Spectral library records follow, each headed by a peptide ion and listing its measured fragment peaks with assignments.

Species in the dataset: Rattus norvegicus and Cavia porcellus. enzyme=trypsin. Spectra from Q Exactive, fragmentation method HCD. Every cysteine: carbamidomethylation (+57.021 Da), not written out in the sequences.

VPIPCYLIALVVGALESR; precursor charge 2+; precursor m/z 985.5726
136.076 20 imm. Y
169.134 37 a2
175.120 35 y1
183.150 17
187.109 31
197.129 76 b2
201.124 24
215.104 26
229.119 15
230.096 19 int PC-CO
240.233 21
258.092 54 int PC
262.151 28 y2
330.146 20
376.262 22
421.156 71 int PCY
534.240 50 int IPCY
632.337 27 y6
717.323 17
718.357 24 int PCYLIA
731.402 27 y7
804.277 16
830.491 37
831.471 23
859.445 15
943.560 48 y9
958.521 15
977.479 18
1014.599 100 y10
1016.590 16
1071.591 15
1127.682 58 y11
1135.541 47
1142.639 28
1240.767 28 y12
1241.758 29
1255.724 33
1403.826 31 y13
1660.922 70 y15
1662.898 33
Match probability: 99%

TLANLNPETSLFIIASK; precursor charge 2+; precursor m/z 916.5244
129.103 25 y1-H2O
136.076 16
147.113 14 y1
175.120 17
185.129 15 int LA
186.088 38 int AN
187.145 100 a2
200.140 19 int NL-CO
201.124 13 int SL
215.140 75 b2
227.103 30 int PE
228.135 31 int NL
234.146 25 y2
254.150 14
261.161 15 int LF
267.134 15
268.166 15 b3-H2O
284.161 13
286.177 23 b3
299.172 29 int LAN
305.183 38 y3
310.141 25 int PET-H2O
311.173 16
328.151 36 int PET
355.199 19
383.193 15 b4-NH3
400.219 24 b4
418.268 32 y4
510.258 20
513.304 22 b5
528.270 17 int PETSL
531.353 20 y5
565.301 18
647.342 14
657.322 22
675.334 41 int PETSLF
678.421 21 y6
788.422 24
789.413 15
1205.684 44 y11
Match probability: 99%

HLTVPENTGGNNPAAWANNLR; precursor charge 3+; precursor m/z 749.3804
159.092 14 imm. W
169.098 16 int PA
175.120 30 y1
223.156 32 a2
227.103 13 int PE
240.135 15 int PAA
249.088 14
251.151 67 b2
267.150 14
288.204 9 y2
290.162 16
316.178 12
331.210 19
334.188 16 b3-H2O
341.147 16 int PEN
352.200 19 b3
402.246 8 y3
433.258 34 b4-H2O
451.268 31 b4
516.292 24 y4
587.329 62 y5
669.296 9
670.281 9
677.369 10 b6
699.382 36
756.383 8 y6-NH3
767.296 17
773.408 86 y6
784.323 16
791.410 8 b7
844.446 96 y7
915.485 37 y8
995.510 8 y9-NH3
1012.537 100 y9
1045.514 10
1120.547 10 b11
1126.578 8 y10
1203.588 12
1217.558 9 b12-NH3
1234.588 13 b12
Match probability: 99%